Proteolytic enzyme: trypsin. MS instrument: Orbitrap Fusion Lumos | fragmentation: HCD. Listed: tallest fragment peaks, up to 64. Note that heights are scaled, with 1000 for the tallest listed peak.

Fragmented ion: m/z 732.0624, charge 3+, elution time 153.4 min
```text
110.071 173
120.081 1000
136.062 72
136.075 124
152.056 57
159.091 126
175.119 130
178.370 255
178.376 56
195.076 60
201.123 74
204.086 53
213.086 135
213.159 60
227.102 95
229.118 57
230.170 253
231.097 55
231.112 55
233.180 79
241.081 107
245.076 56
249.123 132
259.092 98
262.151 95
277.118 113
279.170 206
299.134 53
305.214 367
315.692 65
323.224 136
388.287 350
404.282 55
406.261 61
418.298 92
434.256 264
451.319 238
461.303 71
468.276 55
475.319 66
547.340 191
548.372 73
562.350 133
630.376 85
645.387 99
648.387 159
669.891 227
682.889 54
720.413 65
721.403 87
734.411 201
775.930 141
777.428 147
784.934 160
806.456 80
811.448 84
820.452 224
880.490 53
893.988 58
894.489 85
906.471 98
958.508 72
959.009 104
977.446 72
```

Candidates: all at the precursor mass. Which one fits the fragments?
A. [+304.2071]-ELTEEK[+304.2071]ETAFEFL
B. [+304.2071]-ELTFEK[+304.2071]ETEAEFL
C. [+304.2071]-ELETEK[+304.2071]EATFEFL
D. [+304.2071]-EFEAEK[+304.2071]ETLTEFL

(A)

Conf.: confident, 99%
Fragment annotation: immonium F at 120.081, int TE-18 at 213.086, int TE at 231.097, int EE-18 at 241.081, int FE-28 at 249.123, int EE at 259.092, int FE at 277.118, y2 at 279.170, tag ion at 305.214, a1 at 406.261, b1 at 434.256, b2 at 547.340, int EK[+304.2071] at 562.350, b3-18 at 630.376, b3 at 648.387, b6^2+ at 669.891, b7^2+ at 734.411, b8-18^2+ at 775.930, b4 at 777.428, b8^2+ at 784.934, b9-18^2+ at 811.448, b9^2+ at 820.452, b10^2+ at 893.988, b10^2+ iso1 at 894.489, b5 at 906.471, b11^2+ at 958.508, b11^2+ iso1 at 959.009